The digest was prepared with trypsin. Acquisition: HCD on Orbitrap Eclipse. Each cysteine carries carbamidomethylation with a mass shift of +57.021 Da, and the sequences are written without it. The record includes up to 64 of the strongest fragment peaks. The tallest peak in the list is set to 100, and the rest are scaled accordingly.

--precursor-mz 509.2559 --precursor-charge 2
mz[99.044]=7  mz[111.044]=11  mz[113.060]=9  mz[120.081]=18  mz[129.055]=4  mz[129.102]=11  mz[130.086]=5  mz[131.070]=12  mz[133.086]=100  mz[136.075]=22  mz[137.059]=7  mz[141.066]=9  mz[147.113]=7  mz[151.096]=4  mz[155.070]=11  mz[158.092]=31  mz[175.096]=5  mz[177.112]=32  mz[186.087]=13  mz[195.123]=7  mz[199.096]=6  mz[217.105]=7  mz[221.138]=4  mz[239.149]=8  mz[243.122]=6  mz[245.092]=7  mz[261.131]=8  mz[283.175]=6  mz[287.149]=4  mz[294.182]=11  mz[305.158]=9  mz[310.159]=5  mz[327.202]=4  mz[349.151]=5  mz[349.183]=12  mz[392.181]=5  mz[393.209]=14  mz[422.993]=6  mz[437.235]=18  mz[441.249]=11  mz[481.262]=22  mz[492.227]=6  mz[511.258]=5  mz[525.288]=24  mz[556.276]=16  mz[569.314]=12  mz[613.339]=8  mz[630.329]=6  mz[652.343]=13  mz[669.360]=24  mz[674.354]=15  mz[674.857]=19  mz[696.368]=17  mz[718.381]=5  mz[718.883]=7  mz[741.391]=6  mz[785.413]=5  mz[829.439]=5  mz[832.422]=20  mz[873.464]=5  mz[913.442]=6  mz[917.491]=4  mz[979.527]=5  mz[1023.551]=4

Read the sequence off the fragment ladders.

Neutral precursor mass: 1016.497 Da, from m/z 509.2559 at charge 2+.

y-ion series, C-terminus onward, starting at 19.018 (water plus a proton):
y1 147.113: +128.095 = K
y2 294.182: +147.069 = F
y3 441.249: +147.067 = F
y4 556.276: +115.027 = D
y5 669.360: +113.084 = L/I
y6 832.422: +163.062 = Y
Difference between MH+ and the last y ion: 185.08 = perhaps A + N, or G + Q (order unknown)

b fragments, read from the N-terminus, starting with one proton (1.007):
b2 186.087: +185.080 = perhaps A + N, or G + Q (order unknown)
b3 349.151: +163.064 = Y

That gives <gap 185.080>YLDFFK; these steps do not settle the rest. I and L are not distinguished.

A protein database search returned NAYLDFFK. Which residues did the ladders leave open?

185.080 Da is NA, whose residues add up to 185.080.
The whole peptide comes to 1016.497 Da, against 1016.497 measured.

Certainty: 99%
Fragment assignments: 120.081: imm(F) | 129.102: y1-H2O | 130.086: y1-NH3 | 136.075: imm(Y) | 147.113: y1 | 158.092: a2 | 186.087: b2 | 294.182: y2 | 349.151: b3 | 392.181: int YLD | 441.249: y3 | 556.276: y4 | 669.360: y5 | 832.422: y6